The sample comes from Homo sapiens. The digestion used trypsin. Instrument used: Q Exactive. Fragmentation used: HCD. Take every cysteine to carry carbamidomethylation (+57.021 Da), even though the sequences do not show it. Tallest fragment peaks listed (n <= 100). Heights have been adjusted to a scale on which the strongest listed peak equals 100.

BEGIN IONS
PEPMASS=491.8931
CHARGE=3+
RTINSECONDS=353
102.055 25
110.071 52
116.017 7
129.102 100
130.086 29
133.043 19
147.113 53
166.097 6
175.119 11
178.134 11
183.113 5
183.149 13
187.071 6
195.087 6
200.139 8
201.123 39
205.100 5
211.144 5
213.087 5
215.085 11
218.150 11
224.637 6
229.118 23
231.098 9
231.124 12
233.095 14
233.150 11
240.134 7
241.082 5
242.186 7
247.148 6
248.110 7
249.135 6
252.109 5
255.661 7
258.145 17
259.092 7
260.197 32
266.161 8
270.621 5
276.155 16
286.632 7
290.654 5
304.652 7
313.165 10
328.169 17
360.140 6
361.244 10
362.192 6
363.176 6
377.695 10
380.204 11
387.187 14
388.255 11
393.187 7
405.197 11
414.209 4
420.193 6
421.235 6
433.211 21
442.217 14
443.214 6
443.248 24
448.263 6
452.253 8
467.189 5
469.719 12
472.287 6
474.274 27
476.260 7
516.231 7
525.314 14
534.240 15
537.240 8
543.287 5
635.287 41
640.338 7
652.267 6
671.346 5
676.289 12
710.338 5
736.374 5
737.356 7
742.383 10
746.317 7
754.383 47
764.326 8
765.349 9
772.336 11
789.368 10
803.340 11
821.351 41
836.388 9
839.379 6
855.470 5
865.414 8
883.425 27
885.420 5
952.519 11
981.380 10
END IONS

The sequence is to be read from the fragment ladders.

In neutral form, the 3+ precursor at m/z 491.8931 has a mass of 1472.657 Da.

Take water plus a proton (19.018) as the start and read the y series from the C-terminus:
y1 147.113: +128.095 = K
y2 276.155: +129.042 = E
y3 405.197: +129.042 = E
y4 534.240: +129.043 = E
y5 635.287: +101.047 = T
y6 764.326: +129.039 = E
y7 821.351: +57.025 = G
y8 981.380: +160.029 = C(+57.02)
MH+ exceeds the last y ion by 492.28, corresponding to a stretch that the mass alone does not identify

b ladder (N-terminus first), start = proton (1.007):
b2 266.161: +265.154 = perhaps H + K (order unknown)
b3 380.204: +114.043 = N
b(n) 710.338: +330.134 = a stretch that the mass alone does not identify
b(n) 839.379: +129.041 = E

Between the cleavages of b 380.204 and y 981.380, by the precursor mass: 113.09 = L/I

These steps get as far as <gap 265.154>NLCGETEEEK, leaving the gaps open. Leu and Ile weigh the same, so both are written L.

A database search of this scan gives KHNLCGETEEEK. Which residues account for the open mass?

265.154: KH, 265.154 by calculation
Total: 1472.657 Da calculated, 1472.657 Da from the precursor.

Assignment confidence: 99%
Peak labels: y1-H2O 129.102, y1 147.113, immonium H 110.071, y5 635.287, y7 821.351, y1-NH3 130.086, immonium E 102.055, immonium C(cam) 133.043, y2-H2O 258.145, y2 276.155, y4 534.240, y3-H2O 387.187, y7-H2O 803.340, b3 380.204, y3 405.197, y8 981.380, y6 764.326, b2 266.161, y4-H2O 516.231, b4-NH3 476.260, y6-H2O 746.317, b7 2+ 420.193, b2-NH3 249.135, b3-NH3 363.176, ETE internal 360.140, b3-H2O 362.192, b7 839.379, b4 2+ 247.148, b6 710.338